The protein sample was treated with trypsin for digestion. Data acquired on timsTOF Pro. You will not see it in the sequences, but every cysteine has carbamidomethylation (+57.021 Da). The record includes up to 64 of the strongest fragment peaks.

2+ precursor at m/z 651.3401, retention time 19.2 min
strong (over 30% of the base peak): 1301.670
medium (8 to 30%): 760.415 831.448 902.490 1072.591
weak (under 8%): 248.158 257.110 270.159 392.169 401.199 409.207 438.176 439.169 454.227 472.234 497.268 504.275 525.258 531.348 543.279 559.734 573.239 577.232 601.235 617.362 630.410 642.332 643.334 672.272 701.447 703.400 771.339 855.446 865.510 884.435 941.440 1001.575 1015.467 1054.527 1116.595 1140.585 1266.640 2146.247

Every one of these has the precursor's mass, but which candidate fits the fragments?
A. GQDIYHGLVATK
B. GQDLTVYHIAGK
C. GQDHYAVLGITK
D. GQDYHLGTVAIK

C fits best. Matching b and y ions: 7 for A, 2 for B, 13 for C and 6 for D.

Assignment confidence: confident
Ions assigned: 1116.60: y10, 941.44: b9, 771.34: b7, 701.45: y7, 1054.53: b10, 884.44: b8, 672.27: b6, 573.24: a5, 438.18: b4, 642.33: parent-H2O²⁺, 630.41: y6, 531.35: y5, 248.16: y2, 601.24: b5, 1001.58: y9
Probable second peptide in the scan: TEGLAAGSGELVAK (2+), giving 401.20: b4, 543.28: b6, 703.40: y7, 760.42: y8, 831.45: y9, 902.49: y10, 1072.59: y12